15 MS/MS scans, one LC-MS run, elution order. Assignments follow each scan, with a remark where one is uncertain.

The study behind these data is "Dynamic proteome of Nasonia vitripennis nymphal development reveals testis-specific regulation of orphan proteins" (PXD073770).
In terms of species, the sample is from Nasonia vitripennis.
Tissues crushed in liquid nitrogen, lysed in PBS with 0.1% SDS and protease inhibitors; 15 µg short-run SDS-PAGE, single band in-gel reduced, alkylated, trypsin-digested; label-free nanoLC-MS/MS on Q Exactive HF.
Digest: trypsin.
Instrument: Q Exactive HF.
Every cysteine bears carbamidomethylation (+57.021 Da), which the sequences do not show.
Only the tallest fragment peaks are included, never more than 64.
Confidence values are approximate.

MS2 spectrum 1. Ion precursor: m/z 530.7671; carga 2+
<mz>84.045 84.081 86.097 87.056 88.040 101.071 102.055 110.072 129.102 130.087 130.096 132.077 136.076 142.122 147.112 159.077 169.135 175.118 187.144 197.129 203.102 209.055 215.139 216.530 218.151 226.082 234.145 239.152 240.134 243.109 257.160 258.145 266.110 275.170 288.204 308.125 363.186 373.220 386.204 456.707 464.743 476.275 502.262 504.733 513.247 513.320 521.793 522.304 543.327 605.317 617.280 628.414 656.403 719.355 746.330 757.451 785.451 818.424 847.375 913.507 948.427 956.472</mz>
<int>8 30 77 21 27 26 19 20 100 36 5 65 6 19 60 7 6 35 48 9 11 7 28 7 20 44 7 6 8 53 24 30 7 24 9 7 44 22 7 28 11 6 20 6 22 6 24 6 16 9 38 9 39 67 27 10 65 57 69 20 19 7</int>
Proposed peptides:
1. NQVNEISEK, high
Precursor mass error: -0.0 ppm
Explained intensity: 45%
Peak annotations:
y1 147.112
y3 363.186
y4 476.275
y5 605.317
y6 719.355
y7 818.424
b2 243.109
y1-H2O 129.102
y1-NH3 130.087
y2-H2O 258.145
y8-H2O(2+) 464.743
b2-NH3 226.082
a1 87.056
E-H2O immonium 84.045
K-NH3 immonium 84.081
L/I immonium 86.097
Q immonium 101.071
E immonium 102.055

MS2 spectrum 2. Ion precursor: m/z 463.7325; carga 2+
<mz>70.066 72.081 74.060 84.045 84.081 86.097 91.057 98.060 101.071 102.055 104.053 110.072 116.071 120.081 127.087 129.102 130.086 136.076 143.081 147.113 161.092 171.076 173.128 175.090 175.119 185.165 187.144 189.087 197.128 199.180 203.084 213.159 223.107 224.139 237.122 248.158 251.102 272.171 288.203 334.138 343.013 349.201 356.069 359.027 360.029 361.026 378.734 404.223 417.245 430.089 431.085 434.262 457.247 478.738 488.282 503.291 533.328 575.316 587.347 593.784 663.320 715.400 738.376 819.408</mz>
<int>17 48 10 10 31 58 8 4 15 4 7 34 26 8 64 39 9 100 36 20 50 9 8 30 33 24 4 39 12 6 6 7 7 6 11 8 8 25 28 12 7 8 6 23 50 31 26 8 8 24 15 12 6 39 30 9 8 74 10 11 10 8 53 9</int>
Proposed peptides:
1. STYSAEIR, high
Precursor mass error: -0.1 ppm
Explained intensity: 38%
Species: Nasonia vitripennis
Peak annotations:
y1 175.119
y2 288.203
y3 417.245
y4 488.282
y5 575.316
y6 738.376
b2 189.087
b2-H2O 171.076
b3-H2O 334.138
a2 161.092
T immonium 74.060
E-H2O immonium 84.045
L/I immonium 86.097
E immonium 102.055
Y immonium 136.076

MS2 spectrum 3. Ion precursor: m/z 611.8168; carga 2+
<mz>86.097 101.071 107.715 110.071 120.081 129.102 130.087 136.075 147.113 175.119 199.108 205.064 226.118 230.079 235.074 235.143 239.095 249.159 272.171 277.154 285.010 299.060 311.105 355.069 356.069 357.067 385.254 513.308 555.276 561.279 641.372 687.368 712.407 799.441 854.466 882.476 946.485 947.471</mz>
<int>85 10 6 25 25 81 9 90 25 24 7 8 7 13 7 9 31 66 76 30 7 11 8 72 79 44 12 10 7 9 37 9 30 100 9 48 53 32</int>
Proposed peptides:
1. IYM[Oxidation]SAQQIPR, high
Precursor mass error: +1.2 ppm
Explained intensity: 57%
Peak annotations:
y1 175.119
y2 272.171
y3 385.254
y4 513.308
y5 641.372
y6 712.407
y7 799.441
y8 946.485
y9(2+) 555.276
b2 277.154
y8-CH4SO 882.476
a2 249.159
internal M[Oxidation]S 235.074
internal YM[Oxidation] 311.105
L/I immonium 86.097
Q immonium 101.071
Y immonium 136.075

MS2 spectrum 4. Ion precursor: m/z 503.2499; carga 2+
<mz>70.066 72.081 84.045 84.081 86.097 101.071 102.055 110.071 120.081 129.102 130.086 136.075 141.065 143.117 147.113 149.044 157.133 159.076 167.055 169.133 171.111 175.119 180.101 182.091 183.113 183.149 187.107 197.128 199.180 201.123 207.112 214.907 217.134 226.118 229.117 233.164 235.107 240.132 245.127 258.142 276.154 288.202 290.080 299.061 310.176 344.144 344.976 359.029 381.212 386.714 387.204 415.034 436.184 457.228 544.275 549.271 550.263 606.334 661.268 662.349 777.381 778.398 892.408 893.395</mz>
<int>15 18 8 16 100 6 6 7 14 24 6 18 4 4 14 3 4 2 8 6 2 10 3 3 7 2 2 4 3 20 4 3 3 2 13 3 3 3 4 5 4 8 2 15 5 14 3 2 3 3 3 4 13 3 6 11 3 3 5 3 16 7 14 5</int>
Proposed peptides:
1. IDDIICEK, high
Precursor mass error: +0.4 ppm
Explained intensity: 55%
Species: Nasonia vitripennis
Peak annotations:
y1 147.113
y2 276.154
y3 436.184
y4 549.271
y5 662.349
y6 777.381
y7 892.408
b2 229.117
b3 344.144
b4 457.228
y1-H2O 129.102
y1-NH3 130.086
y2-H2O 258.142
a2 201.123
internal CE 290.080
internal IIC 387.204
E-H2O immonium 84.045
K-NH3 immonium 84.081
L/I immonium 86.097
E immonium 102.055

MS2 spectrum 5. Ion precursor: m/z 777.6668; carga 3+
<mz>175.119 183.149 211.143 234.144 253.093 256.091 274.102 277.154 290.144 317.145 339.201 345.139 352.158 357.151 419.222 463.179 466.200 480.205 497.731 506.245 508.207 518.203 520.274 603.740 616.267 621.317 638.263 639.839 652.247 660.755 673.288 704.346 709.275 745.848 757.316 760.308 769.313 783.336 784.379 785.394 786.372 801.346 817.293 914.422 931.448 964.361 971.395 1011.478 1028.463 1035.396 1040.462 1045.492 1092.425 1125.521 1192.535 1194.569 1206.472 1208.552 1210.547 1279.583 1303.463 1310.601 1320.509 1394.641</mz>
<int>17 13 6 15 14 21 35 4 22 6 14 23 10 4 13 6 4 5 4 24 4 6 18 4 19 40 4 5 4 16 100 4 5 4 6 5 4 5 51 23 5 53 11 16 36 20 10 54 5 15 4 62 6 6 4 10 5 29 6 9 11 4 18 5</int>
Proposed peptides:
1. DHVNM[Oxidation]M[Oxidation]GFAGNNPLQGPNDDR, high
Precursor mass error: -0.8 ppm
Explained intensity: 54%
Species: Nasonia vitripennis
Peak annotations:
y1 175.119
y2 290.144
y5 616.267
y6 673.288
y7 801.346
y8 914.422
y9 1011.478
y9(2+) 506.245
y10 1125.521
y15(2+) 786.372
b2 253.093
b3 352.158
b4 466.200
b7 817.293
b8 964.361
b9 1035.396
b9(2+) 518.203
b10 1092.425
b11 1206.472
b11(2+) 603.740
b12 1320.509
b12(2+) 660.755
b13(2+) 709.275
y7-H2O 783.336
y9-NH3(2+) 497.731
y12-NH3 1279.583
b9-CH4SO 971.395
b12-NH3 1303.463
b12-NH3(2+) 652.247
b14-NH3(2+) 757.316
internal PL-CO 183.149
internal PL 211.143
internal PLQ 339.201
internal AGNN 357.151

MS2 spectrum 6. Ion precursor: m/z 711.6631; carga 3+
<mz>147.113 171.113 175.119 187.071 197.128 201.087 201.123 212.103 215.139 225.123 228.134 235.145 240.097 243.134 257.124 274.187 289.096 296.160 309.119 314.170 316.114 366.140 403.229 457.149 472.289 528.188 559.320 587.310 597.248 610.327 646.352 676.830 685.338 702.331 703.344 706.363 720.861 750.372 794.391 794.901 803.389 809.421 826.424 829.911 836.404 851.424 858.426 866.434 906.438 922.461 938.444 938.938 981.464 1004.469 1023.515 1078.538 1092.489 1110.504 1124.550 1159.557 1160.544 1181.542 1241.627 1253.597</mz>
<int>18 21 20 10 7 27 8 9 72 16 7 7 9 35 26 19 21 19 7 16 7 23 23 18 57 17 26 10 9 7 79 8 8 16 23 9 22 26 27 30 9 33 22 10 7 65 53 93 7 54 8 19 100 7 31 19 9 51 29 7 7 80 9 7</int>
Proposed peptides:
1. EGACGAFAQYNKDQLM[Oxidation]SVK, high
Precursor mass error: +0.4 ppm
Explained intensity: 17%
Species: Nasonia vitripennis
Peak annotations:
y1 147.113
y7 836.404
y9 1078.538
y10 1241.627
y11(2+) 685.338
y12(2+) 720.861
y13(2+) 794.391
y14(2+) 829.911
y15(2+) 858.426
y16(2+) 938.444
b2 187.071
y11-NH3(2+) 676.830
y15-CH4SO(2+) 826.424
y16-CH4SO(2+) 906.438
b3-H2O 240.097
b5-H2O 457.149
b6-H2O 528.188
Looks chimeric with: ELAEDGYSGVEVR (2+), giving y1 175.119, b2 243.134, y2 274.187, b3 314.170, y3 403.229, y5 559.320, y6 646.352, y8 866.434, y9 981.464, y10 1110.504, y11 1181.542

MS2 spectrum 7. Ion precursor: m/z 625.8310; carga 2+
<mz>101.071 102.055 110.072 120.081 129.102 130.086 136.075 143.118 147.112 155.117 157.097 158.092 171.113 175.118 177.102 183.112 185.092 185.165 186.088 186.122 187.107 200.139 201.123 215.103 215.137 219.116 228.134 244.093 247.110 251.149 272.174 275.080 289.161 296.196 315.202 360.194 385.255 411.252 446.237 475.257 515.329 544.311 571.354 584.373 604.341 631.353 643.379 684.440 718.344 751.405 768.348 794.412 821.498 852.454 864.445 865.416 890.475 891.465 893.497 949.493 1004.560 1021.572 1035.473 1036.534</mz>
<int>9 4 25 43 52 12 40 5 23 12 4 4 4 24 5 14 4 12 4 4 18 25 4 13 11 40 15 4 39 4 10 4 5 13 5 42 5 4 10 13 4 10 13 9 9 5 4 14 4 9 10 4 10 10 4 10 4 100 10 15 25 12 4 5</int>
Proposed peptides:
1. M[Oxidation]VLPYNTQIR, high
Precursor mass error: -1.2 ppm
Explained intensity: 39%
Species: Nasonia vitripennis
Peak annotations:
y1 175.118
y5 631.353
y6 794.412
y7 891.465
y7(2+) 446.237
b2 247.110
b3 360.194
y1-NH3 158.092
b2-CH4SO 183.112
b3-CH4SO 296.196
a2 219.116
Q immonium 101.071
Y immonium 136.075
Looks chimeric with: NIEAHLSVPLR (2+), giving b2 228.134, y3 385.255, y5 571.354, y6 684.440, y7 821.498, y9 1021.572

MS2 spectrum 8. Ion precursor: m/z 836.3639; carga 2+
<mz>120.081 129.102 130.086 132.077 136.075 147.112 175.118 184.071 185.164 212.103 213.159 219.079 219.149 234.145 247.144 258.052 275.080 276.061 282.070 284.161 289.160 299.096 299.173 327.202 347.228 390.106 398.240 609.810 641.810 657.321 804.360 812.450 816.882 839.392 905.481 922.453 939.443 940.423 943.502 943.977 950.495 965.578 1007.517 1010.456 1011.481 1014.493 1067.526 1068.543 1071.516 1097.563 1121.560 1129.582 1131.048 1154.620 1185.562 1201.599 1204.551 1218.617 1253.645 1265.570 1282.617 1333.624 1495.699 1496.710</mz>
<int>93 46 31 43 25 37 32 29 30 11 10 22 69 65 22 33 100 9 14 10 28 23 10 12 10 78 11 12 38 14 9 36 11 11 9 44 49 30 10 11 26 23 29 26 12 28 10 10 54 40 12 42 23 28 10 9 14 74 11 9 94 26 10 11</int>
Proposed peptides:
1. NCDPNGPLM[Oxidation]M[Oxidation]YISK, high
Precursor mass error: +1.8 ppm
Explained intensity: 46%
Species: Nasonia vitripennis
Peak annotations:
y1 147.112
y2 234.145
y3 347.228
y5 657.321
y6 804.360
y8 1014.493
y9 1071.516
y10 1185.562
y11 1282.617
y11(2+) 641.810
b2 275.080
b3 390.106
y1-H2O 129.102
y1-NH3 130.086
y8-CH4SO 950.495
y9-CH4SO 1007.517
y10-CH4SO 1121.560
y11-CH4SO 1218.617
y11-NH3 1265.570
y11-CH4SO(2+) 609.810
b2-NH3 258.052
Y immonium 136.075

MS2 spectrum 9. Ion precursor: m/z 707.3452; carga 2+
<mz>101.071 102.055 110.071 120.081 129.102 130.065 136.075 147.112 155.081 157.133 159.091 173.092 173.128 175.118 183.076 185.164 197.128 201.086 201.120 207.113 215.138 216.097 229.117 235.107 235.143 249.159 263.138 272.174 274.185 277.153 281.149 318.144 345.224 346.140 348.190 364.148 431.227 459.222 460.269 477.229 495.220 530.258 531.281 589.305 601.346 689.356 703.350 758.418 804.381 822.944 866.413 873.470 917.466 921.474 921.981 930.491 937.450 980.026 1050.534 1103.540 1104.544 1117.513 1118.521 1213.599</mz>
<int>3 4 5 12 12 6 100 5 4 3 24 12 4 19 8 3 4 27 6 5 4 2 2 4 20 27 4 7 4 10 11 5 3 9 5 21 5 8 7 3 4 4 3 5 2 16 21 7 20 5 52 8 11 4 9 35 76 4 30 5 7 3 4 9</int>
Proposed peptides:
1. EAYLAYNEWVR, high
Precursor mass error: +2.4 ppm
Explained intensity: 64%
Species: Nasonia vitripennis
Peak annotations:
y1 175.118
y2 274.185
y3 460.269
y4 589.305
y5 703.350
y6 866.413
y7 937.450
y8 1050.534
y9 1213.599
b2 201.086
b3 364.148
b4 477.229
b2-H2O 183.076
b3-H2O 346.140
b4-H2O 459.222
b5-H2O 530.258
a1 102.055
a2 173.092
internal AY-CO 207.113
internal AY 235.107
internal YL-CO 249.159
internal YL 277.153
internal AYL 348.190
Y immonium 136.075
W immonium 159.091

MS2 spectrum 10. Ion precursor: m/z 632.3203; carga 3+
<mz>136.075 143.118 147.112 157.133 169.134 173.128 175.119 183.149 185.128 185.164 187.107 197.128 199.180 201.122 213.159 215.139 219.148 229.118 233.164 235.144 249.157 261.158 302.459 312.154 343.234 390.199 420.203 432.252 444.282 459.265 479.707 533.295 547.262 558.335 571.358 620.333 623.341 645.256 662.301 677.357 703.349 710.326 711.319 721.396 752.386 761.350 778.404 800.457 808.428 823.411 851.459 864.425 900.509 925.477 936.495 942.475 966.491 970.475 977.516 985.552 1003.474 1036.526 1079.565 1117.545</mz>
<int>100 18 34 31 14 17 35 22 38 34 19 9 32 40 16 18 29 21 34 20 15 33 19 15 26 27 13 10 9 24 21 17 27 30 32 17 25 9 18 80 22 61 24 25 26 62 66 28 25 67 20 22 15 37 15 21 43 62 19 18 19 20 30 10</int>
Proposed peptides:
1. QRFDYIFFTGSTTVGR, high
Precursor mass error: +0.9 ppm
Explained intensity: 32%
Species: Nasonia vitripennis
Peak annotations:
y1 175.119
y4 432.252
y6 620.333
y7 677.357
y8 778.404
y9 925.477
b4 547.262
b5 710.326
b6 823.411
b7 970.475
b8 1117.545
Y immonium 136.075

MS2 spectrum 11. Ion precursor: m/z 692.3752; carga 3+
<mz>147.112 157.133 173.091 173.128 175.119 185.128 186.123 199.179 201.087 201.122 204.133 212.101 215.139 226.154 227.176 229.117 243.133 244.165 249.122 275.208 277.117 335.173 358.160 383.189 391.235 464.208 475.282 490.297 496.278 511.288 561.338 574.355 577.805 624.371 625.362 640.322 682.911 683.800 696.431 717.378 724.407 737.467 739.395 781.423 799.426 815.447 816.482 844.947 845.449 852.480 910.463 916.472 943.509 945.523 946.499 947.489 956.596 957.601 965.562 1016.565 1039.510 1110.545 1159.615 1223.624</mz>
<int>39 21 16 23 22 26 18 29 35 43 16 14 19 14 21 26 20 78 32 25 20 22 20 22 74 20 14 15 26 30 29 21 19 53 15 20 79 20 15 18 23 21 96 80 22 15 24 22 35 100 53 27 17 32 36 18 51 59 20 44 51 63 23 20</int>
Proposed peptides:
1. DIKPGEVIIAEEGYAVFPK, high
Precursor mass error: +2.5 ppm
Explained intensity: 54%
Species: Nasonia vitripennis
Peak annotations:
y1 147.112
y2 244.165
y3 391.235
y4 490.297
y5 561.338
y6 724.407
y7 781.423
y8 910.463
y9 1039.510
y10 1110.545
y11 1223.624
b2 229.117
b5 511.288
b6 640.322
b7 739.395
b8 852.480
b9 965.562
b17(2+) 916.472
y2-H2O 226.154
a2 201.122
internal IA-CO 157.133
internal AE-CO 173.091
internal IA 185.128
internal II-CO 199.179
internal AE 201.087
internal II 227.176
internal PGEV 383.189
internal PGEVI 496.278

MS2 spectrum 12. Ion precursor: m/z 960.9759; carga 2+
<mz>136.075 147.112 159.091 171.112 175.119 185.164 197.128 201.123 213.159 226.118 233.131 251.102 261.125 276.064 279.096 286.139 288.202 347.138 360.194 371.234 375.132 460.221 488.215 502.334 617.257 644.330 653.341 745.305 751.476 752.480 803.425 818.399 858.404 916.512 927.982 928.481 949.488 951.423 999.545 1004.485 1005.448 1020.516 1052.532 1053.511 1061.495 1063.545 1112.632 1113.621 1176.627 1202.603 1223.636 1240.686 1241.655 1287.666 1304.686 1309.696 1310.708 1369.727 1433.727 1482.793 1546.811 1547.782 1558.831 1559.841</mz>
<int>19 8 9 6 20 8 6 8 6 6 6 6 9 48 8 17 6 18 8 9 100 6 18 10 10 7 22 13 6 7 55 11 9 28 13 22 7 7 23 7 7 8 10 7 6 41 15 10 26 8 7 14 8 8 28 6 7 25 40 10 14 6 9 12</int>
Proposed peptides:
1. CDVIEQIM[Oxidation]IGEDTILR, high
Precursor mass error: +2.1 ppm
Explained intensity: 64%
Species: Nasonia vitripennis
Peak annotations:
y1 175.119
y2 288.202
y4 502.334
y7 803.425
y8 916.512
y9 1063.545
y10 1176.627
y11 1304.686
y12 1433.727
y13 1546.811
b2 276.064
b3 375.132
b4 488.215
b5 617.257
b7 858.404
y9-CH4SO 999.545
y10-CH4SO 1112.632
y11-CH4SO 1240.686
y11-NH3 1287.666
y11-NH3(2+) 644.330
y12-CH4SO 1369.727
a3 347.138
a4 460.221
internal IG 171.112
internal VI-CO 185.164
internal VI 213.159
internal IM[Oxidation]-CO 233.131
internal IM[Oxidation] 261.125

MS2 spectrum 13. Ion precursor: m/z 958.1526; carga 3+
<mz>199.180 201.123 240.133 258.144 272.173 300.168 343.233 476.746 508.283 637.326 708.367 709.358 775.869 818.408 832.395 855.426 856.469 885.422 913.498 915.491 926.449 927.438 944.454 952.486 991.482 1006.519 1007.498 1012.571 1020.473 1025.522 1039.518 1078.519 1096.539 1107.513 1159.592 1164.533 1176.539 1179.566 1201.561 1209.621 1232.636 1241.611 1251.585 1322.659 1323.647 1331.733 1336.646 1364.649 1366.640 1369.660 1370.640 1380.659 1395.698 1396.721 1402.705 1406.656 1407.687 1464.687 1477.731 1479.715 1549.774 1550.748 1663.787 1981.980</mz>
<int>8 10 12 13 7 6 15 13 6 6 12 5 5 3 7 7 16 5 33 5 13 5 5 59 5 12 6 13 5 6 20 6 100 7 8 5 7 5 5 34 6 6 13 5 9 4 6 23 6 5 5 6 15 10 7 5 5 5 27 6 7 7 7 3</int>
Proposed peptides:
1. ISGISSAYIHDGYLWLGSPFAEYVAR, high
Precursor mass error: +4.4 ppm
Explained intensity: 57%
Species: Nasonia vitripennis
Peak annotations:
y4 508.283
y5 637.326
y6 708.367
y7 855.426
y8 952.486
y8(2+) 476.746
y9 1039.518
y10 1096.539
y11 1209.621
y12 1395.698
y22(2+) 1251.585
y24(2+) 1336.646
b2 201.123
b3 258.144
b12 1201.561
b13 1364.649
b14 1477.731
b15 1663.787
b15(2+) 832.395
y10-H2O 1078.519
b3-H2O 240.133
internal LW-CO 272.173
internal LW 300.168

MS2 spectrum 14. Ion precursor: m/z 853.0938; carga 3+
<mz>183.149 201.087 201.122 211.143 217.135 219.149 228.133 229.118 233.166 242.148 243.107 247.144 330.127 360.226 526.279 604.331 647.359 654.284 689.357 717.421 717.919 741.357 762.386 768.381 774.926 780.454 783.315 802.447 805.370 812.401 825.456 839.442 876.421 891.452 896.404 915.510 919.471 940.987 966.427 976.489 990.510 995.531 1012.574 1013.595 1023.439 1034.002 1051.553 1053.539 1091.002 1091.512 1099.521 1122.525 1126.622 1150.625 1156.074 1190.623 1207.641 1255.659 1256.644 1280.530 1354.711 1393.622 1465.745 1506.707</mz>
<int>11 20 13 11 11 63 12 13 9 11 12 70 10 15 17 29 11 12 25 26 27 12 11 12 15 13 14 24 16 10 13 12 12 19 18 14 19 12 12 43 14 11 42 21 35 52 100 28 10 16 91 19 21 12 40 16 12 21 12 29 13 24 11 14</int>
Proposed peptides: unidentified
Part of the spectrum fits: AEEYAQLAQSIVENPLLNGETIR (3+), giving b2 201.087, b3 330.127, y6 689.357, y7 802.447, b7 805.370, y9 1012.574, y10 1126.622, y11 1255.659

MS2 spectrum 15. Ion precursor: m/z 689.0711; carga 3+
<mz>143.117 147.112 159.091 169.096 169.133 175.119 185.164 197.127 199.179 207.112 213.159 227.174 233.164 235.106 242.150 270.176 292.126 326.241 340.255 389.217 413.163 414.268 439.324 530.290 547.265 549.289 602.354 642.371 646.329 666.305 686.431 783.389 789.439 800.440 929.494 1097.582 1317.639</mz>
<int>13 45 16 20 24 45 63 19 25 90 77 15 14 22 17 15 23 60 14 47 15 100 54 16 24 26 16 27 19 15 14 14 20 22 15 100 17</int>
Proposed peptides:
1. LVLLLPVGYPAEDATVPGLK, fairly high
Precursor mass error: +2.1 ppm
Explained intensity: 60%
Species: Nasonia vitripennis
Peak annotations:
y1 147.112
y4 414.268
y8 800.440
y9 929.494
y11 1097.582
y11(2+) 549.289
y13 1317.639
b2 213.159
b3 326.241
b4 439.324
a2 185.164
internal PA 169.096
internal PV-CO 169.133
internal PV 197.127
internal LL-CO 199.179
internal LL 227.174
internal LLL 340.255
internal PAED 413.163